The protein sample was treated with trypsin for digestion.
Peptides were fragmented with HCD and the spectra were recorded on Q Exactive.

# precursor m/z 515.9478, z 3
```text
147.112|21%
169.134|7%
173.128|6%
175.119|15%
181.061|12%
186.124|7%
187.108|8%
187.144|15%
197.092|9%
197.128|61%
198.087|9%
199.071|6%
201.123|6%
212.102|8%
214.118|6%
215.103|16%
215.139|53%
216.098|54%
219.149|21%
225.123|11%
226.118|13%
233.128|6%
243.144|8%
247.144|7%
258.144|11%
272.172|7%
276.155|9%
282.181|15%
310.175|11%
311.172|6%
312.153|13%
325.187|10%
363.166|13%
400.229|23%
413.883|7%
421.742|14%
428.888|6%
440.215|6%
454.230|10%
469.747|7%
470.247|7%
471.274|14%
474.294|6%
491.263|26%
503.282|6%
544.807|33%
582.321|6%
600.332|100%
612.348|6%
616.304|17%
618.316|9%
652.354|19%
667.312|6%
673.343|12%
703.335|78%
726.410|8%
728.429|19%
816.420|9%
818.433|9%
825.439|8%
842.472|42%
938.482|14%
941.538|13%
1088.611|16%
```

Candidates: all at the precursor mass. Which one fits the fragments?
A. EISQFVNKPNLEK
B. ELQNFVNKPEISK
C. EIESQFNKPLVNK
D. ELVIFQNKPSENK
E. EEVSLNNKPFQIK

EISQFVNKPNLEK, option A. Matched b and y ions by option: 12 for A, 2 for B, 2 for C, 3 for D and 1 for E.

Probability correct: 99%
Fragment assignments:
ion	m/z
y1	147.112
int IS-28	173.128
int VN-28	186.124
int SQ-18	198.087
int IS	201.123
int PN	212.102
int VN	214.118
a2	215.139
int SQ	216.098
int FV-28	219.149
b2-18	225.123
int NK	243.144
int FV	247.144
y2-18	258.144
y2	276.155
b3-18	312.153
int PNL	325.187
int SQF	363.166
y7(2+)	421.742
b4-18	440.215
int PNLE	454.230
y8(2+)	471.274
y4	503.282
y9(2+)	544.807
y5-18	582.321
y5	600.332
y11(2+)	652.354
y6	728.429
y7-17	825.439
y7	842.472
y8	941.538
y9	1088.611